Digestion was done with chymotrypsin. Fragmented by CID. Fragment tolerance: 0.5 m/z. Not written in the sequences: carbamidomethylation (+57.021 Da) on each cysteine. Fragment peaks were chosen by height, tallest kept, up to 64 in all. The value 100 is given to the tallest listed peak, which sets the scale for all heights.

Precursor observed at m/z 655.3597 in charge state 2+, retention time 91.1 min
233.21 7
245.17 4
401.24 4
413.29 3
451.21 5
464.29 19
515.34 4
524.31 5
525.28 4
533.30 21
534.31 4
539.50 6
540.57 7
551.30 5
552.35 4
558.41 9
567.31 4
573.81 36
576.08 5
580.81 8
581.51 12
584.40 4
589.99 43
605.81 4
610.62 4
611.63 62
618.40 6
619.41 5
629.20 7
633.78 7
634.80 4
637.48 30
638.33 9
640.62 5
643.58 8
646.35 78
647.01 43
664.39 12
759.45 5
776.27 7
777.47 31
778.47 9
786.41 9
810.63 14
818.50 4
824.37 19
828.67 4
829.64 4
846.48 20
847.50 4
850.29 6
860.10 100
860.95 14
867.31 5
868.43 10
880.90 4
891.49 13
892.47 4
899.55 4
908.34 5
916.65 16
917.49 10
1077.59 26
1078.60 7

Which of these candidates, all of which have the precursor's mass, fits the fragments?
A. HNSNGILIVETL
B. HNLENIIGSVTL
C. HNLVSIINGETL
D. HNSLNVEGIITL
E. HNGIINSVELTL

C fits best. Matched b and y fragment ions: 4 for A, 5 for B, 13 for C, 4 for D and 4 for E.

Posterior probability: 0.99
Fragment annotation: 233.21 y2, 401.24 y4-H2O, 464.29 b4, 515.34 y5-H2O, 533.30 y5 or b5-H2O, 551.30 b5, 589.99 b11^2, 664.39 b6, 777.47 b7, 778.47 b7 isotope, 846.48 y8, 847.50 y8 isotope, 891.49 b8, 892.47 b8 isotope, 1077.59 b10, 1078.60 b10 isotope